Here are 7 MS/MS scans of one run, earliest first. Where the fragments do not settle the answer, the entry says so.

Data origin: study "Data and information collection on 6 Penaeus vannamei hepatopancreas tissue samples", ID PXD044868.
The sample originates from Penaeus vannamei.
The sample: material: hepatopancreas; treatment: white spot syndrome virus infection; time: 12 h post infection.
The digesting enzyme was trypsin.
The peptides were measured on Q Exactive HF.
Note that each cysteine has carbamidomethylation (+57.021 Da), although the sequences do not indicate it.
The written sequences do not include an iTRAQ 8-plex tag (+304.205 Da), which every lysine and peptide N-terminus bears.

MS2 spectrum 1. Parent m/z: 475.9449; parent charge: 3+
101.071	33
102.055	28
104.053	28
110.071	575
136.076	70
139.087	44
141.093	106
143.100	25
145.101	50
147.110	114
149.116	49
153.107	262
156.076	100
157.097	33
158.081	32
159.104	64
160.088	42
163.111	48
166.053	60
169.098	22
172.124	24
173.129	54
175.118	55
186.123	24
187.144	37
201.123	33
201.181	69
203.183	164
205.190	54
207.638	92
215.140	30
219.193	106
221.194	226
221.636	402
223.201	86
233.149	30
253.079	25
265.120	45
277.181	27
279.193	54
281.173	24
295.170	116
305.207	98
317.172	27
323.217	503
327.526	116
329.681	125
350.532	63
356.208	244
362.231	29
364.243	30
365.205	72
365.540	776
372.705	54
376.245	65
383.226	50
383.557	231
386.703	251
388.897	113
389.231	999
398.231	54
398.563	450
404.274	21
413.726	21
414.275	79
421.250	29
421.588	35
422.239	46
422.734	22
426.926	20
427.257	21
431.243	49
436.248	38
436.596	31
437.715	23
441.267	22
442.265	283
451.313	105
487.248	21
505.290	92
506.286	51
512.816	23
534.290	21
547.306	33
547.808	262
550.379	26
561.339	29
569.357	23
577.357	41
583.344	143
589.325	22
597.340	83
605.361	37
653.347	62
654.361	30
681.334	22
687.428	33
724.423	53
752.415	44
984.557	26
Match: unknown
Observed mass: 1424.813 Da

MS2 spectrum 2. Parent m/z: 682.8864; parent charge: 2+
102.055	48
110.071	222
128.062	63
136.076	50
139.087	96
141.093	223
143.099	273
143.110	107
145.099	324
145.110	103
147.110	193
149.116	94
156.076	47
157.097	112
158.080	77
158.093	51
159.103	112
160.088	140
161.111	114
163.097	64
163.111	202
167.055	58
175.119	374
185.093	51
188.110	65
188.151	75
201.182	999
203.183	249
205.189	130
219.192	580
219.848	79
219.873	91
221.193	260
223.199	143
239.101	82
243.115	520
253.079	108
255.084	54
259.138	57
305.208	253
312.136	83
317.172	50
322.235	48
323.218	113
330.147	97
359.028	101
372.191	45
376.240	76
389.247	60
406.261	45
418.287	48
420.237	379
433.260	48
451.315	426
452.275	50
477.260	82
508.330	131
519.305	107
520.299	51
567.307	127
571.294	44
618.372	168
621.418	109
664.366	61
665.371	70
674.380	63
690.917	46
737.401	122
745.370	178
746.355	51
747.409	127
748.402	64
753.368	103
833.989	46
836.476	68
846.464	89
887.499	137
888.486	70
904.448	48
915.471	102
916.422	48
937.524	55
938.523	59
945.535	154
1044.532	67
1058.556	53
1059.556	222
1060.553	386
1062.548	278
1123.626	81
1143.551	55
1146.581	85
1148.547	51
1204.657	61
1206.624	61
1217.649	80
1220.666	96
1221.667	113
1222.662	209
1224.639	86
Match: DVVETQLTR (leaning, 70%) / anything else (doubtful, 30%)
Observed mass: 1363.758 Da
Identified fragments: 102.06: imm. E | 158.09: y1-NH3 | 175.12: y1 | 259.14: y2-NH3 | 389.25: y3 | 420.24: b1 | 519.31: b2 | 618.37: b3 | 674.38: prec-NH3^2 | 747.41: b4 | 846.46: y7 | 945.54: y8

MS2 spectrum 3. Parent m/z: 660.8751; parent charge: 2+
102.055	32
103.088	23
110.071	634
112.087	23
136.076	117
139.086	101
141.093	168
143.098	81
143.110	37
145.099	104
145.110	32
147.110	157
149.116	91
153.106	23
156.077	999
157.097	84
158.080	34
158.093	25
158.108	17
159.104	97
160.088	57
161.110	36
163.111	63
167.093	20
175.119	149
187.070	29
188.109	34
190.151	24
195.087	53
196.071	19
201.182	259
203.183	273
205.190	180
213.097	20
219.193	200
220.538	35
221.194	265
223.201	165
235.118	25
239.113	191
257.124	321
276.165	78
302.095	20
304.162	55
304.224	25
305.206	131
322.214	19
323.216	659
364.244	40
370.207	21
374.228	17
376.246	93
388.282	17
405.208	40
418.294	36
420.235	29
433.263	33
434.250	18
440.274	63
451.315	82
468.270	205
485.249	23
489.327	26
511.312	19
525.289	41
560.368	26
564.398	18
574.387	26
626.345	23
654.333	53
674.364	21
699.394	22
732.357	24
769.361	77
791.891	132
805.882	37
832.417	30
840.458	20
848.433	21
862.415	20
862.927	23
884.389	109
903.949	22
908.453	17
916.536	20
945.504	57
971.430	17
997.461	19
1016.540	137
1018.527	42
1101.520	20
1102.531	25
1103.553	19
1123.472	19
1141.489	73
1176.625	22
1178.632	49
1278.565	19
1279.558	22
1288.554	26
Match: ALALQDETR (leaning, 65%) / anything else (doubtful, 35%)
Observed mass: 1319.736 Da
Identified fragments: 102.06: imm. E | 112.09: imm. R-NH3 | 158.09: y1-NH3 | 175.12: y1 | 276.17: y2 | 376.25: b1 | 405.21: y3 | 489.33: b2 | 560.37: b3 | 832.42: y7 | 916.54: b6 | 945.50: y8

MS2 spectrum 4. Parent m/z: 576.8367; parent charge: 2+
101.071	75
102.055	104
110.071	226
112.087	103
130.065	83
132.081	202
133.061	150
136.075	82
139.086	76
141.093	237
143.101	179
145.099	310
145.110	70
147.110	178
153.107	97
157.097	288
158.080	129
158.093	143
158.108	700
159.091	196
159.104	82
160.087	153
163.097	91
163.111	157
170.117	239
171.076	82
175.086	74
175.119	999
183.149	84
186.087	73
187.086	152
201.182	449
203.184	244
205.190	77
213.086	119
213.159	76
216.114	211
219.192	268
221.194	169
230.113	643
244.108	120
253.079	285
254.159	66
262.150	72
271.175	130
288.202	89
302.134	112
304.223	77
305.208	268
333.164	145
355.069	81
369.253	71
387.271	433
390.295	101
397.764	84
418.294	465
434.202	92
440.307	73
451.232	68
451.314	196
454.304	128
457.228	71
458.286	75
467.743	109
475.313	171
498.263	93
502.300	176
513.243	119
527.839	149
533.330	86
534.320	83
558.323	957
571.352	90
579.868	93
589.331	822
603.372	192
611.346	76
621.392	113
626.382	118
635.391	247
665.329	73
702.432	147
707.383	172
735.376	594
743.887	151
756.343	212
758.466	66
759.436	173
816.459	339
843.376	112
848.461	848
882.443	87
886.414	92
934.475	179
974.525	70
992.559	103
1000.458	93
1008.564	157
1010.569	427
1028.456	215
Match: no reliable match
Observed mass: 1151.659 Da

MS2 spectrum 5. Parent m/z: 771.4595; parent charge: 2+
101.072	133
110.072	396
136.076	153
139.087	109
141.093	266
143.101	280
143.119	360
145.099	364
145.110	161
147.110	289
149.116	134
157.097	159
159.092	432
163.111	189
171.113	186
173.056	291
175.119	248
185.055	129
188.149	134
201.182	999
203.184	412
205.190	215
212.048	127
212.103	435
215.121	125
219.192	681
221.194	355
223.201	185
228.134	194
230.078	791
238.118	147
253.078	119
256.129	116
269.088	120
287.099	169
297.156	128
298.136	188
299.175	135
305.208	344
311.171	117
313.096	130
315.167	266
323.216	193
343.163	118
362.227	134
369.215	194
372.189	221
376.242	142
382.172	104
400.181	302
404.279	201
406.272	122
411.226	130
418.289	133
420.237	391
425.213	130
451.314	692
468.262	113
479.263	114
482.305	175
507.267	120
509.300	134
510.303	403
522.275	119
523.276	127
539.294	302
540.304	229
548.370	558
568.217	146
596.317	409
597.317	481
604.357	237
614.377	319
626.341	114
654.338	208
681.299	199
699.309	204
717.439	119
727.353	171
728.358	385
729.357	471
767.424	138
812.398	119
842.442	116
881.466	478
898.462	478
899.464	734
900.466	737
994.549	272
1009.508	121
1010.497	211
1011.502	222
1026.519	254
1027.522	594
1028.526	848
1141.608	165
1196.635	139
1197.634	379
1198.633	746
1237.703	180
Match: DSFLNLPK (fairly confident, 85%) / anything else (doubtful, 15%)
Observed mass: 1540.904 Da
Identified fragments: 420.24: b1 | 451.31: y1 | 507.27: b2 | 548.37: y2 | 626.34: a3 | 654.34: b3 | 767.42: b4 | 881.47: b5 | 994.55: b6

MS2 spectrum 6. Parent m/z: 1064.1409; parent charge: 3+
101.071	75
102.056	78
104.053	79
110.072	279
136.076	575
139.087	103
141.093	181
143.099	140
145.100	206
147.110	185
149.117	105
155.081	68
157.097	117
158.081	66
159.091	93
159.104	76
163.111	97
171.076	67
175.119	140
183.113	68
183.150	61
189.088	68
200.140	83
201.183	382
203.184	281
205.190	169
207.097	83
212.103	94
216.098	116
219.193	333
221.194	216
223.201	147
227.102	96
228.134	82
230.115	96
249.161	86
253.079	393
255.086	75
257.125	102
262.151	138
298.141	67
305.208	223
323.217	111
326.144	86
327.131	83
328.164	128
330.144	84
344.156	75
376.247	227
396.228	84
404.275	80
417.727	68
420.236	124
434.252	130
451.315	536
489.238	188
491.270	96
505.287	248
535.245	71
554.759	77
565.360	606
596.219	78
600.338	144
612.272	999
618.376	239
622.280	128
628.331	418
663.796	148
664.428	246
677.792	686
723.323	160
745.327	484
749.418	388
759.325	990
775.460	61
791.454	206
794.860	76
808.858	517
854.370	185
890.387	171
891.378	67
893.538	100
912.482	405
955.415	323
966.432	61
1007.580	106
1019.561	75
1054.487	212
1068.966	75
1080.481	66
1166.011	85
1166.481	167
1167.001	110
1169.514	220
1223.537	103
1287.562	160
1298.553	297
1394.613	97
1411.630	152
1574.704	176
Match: unassigned
Observed mass: 3189.401 Da

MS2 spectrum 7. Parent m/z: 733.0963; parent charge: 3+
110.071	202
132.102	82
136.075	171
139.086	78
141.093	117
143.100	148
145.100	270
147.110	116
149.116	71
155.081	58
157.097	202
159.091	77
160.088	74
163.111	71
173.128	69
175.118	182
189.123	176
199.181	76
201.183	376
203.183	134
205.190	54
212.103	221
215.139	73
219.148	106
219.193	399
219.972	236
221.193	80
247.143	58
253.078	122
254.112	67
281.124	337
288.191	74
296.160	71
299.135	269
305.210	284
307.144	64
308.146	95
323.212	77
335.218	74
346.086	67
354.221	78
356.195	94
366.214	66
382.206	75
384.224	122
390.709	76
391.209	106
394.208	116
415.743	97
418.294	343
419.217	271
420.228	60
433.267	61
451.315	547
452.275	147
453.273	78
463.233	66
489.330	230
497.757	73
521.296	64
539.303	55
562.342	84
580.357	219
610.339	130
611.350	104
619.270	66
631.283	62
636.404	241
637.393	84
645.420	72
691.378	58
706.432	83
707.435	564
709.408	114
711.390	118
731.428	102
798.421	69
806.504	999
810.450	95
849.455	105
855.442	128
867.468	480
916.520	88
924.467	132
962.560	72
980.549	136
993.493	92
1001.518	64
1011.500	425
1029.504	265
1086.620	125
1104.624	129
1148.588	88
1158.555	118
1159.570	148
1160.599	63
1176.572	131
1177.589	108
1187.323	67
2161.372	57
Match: IAFAVPGGSLLGTEEK (confident, 99%)
Observed mass: 2196.267 Da
Identified fragments: 212.10: int. PGG | 299.14: int. PGGS | 305.21: whole tag | 418.29: b1 | 451.32: y1 | 489.33: b2 | 521.30: y13^3 | 562.34: y2-H2O | 580.36: y2 | 610.34: y9-H2O^2 | 636.40: b3 | 707.44: b4 | 806.50: b5 | 810.45: y4 | 849.46: y5-H2O | 867.47: y5 | 980.55: y6 | 1086.62: b9-H2O | 1104.62: b9